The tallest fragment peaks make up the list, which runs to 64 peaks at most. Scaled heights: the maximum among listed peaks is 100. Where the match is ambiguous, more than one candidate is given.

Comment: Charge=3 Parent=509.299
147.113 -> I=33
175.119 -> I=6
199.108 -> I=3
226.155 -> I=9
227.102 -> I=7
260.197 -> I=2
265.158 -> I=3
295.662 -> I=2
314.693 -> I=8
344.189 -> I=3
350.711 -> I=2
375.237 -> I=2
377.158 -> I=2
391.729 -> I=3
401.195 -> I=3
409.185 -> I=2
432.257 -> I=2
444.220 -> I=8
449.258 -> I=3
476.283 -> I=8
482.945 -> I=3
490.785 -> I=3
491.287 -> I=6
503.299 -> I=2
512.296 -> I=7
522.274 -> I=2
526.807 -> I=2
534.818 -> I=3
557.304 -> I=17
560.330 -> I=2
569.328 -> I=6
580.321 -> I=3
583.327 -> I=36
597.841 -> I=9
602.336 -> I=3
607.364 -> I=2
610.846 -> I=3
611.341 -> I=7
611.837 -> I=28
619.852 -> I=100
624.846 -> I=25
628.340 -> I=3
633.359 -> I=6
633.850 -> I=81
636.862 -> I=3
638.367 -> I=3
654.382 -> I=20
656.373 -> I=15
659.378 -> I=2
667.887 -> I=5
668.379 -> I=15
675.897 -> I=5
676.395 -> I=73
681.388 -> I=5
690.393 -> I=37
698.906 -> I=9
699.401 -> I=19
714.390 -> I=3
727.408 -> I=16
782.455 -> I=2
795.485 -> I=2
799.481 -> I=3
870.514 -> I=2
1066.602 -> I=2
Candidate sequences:
1. GTRELVAPRANTLK (99%)
Modifications: none; Formula: C65H116N22O20; Monoisotopic mass: 1524.8736 Da; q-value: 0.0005; Neutral mass: 1524.875 Da; Residues the ladder does not order: G1-E4, P8-R9, A10-N11
Assignments: 633.850 b12 2+, 690.393 b13 2+, 583.327 b11 2+, 147.113 y1, 624.846 b12-H2O 2+, 557.304 b5, 727.408 b7, 656.373 b6, 597.841 y11-NH3 2+, 444.220 b4, 681.388 b13-H2O 2+, 675.897 y12-NH3 2+, 799.481 y7, 490.785 b9 2+, 391.729 y7-NH3 2+, 638.367 b6-H2O, 782.455 y7-NH3, 870.514 y8, 260.197 y2, 503.299 prec-H2O 3+

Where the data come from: Proteolytic digestion was not part of the sample preparation. The spectra were recorded on Q Exactive.